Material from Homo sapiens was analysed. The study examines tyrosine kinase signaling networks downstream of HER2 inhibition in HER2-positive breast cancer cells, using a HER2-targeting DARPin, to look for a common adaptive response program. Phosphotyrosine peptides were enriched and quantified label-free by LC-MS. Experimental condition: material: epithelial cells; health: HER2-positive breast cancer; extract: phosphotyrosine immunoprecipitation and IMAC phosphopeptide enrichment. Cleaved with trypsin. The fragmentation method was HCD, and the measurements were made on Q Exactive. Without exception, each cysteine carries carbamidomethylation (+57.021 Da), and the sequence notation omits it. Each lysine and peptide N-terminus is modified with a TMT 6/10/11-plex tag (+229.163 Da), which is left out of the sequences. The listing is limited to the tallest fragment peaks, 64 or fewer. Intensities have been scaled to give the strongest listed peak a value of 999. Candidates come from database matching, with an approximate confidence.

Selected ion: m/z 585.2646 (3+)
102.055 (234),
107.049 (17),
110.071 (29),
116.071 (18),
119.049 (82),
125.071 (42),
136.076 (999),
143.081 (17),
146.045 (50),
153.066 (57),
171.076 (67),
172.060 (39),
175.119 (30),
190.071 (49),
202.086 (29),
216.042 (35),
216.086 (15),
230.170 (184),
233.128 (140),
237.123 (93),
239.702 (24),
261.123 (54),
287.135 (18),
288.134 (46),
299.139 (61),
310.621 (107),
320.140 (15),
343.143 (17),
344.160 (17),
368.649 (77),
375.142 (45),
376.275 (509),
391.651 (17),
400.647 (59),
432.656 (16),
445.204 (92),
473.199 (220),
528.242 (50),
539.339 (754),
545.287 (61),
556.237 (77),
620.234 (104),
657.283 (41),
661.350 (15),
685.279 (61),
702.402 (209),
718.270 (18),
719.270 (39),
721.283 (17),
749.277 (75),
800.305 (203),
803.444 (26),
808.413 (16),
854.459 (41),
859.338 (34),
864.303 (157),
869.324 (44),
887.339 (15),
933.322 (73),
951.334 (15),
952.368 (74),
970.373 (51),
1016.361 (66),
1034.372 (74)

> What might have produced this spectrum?
Y[Phospho]M[Oxidation]EDSTYYK
How sure: 99%

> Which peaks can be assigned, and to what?
376.275: y(1)
539.339: y(2)
702.402: y(3)
803.444: y(4)
473.199: b(1)
620.234: b(2)
749.277: b(3)
864.303: b(4)
951.334: b(5)
556.237: b(2)-64
685.279: b(3)-64
800.305: b(4)-64
887.339: b(5)-64
933.322: b(5)-18
1034.372: b(6)-18
445.204: a(1)
721.283: a(3)
102.055: Imm-E
136.076: Imm-Y
216.042: Imm-Y(ph)
230.170: cleaved tag

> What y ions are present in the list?
y1, y2, y3 and y4.

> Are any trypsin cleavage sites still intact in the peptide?
None present.

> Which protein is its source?
Focal adhesion kinase 1 (PTK2, Q05397), residues 570 to 578.

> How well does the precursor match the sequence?
Theoretical m/z = 585.2647, thus error = -0.2 ppm.